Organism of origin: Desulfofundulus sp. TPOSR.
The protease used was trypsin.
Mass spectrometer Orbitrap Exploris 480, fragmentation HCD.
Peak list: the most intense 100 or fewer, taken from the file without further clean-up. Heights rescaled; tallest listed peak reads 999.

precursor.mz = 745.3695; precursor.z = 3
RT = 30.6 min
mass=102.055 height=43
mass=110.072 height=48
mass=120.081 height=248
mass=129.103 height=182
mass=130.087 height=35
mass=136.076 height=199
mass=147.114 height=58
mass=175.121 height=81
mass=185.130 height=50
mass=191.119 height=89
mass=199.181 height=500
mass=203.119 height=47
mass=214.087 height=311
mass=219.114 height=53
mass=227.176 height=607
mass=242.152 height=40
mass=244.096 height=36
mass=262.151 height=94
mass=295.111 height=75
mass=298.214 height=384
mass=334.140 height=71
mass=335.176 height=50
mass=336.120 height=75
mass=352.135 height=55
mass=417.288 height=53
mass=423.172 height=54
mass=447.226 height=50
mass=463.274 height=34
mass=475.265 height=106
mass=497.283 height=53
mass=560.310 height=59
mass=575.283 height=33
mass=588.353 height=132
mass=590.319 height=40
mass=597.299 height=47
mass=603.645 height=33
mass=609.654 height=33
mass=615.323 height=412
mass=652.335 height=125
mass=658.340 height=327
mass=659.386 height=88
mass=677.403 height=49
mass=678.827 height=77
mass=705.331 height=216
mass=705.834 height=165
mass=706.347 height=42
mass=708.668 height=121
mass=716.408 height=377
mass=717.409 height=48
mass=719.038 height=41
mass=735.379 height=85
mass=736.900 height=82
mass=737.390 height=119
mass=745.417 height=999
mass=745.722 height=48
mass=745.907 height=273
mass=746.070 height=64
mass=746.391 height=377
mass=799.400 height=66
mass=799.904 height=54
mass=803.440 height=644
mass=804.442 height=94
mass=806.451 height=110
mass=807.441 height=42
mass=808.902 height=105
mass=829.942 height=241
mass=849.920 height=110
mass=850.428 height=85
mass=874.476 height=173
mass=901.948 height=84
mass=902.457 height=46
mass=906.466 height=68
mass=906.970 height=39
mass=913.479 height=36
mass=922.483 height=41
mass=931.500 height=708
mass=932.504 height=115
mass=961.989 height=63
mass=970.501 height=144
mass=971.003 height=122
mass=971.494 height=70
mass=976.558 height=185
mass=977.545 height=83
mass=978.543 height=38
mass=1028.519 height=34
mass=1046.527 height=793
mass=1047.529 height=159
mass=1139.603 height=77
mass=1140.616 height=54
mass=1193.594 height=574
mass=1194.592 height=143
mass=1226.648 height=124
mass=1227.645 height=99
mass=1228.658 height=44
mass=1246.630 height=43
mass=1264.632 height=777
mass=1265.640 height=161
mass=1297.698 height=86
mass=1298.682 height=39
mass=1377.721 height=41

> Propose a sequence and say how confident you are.
FM(ox)GALTGNEASYGIETLKGMK
Estimated confidence: 99%
Alternative assignments: none

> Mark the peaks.
* 102.055 = imm E
* 120.081 = imm F
* 129.103 = y1-18
* 130.087 = y1-17
* 136.076 = imm Y
* 147.114 = y1
* 295.111 = b2
* 335.176 = y3
* 352.135 = b3
* 423.172 = b4
* 463.274 = y4
* 659.386 = y6-18
* 677.403 = y6
* 799.400 = y15(2+)
* 799.904 = y15(2+)+i
* 806.451 = y7
* 849.920 = y16(2+)
* 850.428 = y16(2+)+i
* 906.466 = y17(2+)
* 906.970 = y17(2+)+i
* 961.989 = y19-17(2+)
* 970.501 = y19(2+)
* 971.003 = y19(2+)+i
* 976.558 = y9
* 1139.603 = y10
* 1140.616 = y10+i
* 1226.648 = y11
* 1227.645 = y11+i
* 1228.658 = y11+2i
* 1297.698 = y12